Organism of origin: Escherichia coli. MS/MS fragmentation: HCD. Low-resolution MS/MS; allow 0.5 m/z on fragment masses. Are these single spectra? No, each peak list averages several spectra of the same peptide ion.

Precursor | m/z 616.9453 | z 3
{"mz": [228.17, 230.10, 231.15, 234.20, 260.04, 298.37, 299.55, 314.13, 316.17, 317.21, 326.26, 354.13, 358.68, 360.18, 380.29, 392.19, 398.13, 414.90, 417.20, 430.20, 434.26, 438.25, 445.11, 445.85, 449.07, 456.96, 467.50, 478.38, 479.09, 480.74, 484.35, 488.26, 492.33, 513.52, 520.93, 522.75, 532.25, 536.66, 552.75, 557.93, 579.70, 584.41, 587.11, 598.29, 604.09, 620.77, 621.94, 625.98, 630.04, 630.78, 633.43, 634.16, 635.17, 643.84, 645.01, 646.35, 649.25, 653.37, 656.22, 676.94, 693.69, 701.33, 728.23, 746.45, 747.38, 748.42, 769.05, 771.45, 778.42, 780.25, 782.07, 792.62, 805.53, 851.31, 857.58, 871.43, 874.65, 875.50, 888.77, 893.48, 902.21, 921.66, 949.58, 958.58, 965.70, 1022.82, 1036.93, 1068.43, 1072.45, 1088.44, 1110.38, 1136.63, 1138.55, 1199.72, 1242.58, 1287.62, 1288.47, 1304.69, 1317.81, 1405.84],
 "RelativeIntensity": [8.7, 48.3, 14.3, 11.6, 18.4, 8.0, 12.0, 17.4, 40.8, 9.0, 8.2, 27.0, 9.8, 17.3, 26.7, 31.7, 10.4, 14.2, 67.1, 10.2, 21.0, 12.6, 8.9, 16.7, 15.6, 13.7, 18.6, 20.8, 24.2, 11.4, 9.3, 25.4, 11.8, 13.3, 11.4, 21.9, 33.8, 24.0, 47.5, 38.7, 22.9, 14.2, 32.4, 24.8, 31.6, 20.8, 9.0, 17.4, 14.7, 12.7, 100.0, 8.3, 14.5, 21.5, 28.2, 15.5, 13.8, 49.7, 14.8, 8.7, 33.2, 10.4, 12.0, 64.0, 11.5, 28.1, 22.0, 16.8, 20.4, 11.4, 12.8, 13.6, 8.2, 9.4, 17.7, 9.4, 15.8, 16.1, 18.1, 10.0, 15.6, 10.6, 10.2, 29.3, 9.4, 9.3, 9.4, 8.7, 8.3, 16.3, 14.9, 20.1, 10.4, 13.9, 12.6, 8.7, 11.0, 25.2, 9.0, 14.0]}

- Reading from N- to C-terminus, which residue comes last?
  Arginine (R)

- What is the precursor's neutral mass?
  Evaluating 3 × (m/z − 1.00728) gives 1847.814 Da.

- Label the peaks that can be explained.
  y(3) (360.18), y(4) (417.20), y(5) (532.25), y(6) (633.43), y(7) (746.45), y(8) (875.50), y(8) 2+ (438.25), y(11) 2+ (604.09), y(12) (1304.69), y(16) 2+ (874.65), b(2) (230.10), y(7) iso1 (747.38)

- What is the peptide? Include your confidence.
    TQPAM(ox)PANM(ox)ELTDGGQR	very high

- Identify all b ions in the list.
  b2.

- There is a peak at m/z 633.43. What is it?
  The ion y(6) gives the peak at m/z 633.43; it corresponds to the last 6 residues (TDGGQR), charge 1+.

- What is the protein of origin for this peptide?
  Outer-membrane lipoprotein LolB (lolB, P61320), residues 180 to 196.

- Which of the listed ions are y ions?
  y3, y4, y5, y6, y7, y8, y11, y12 and y16.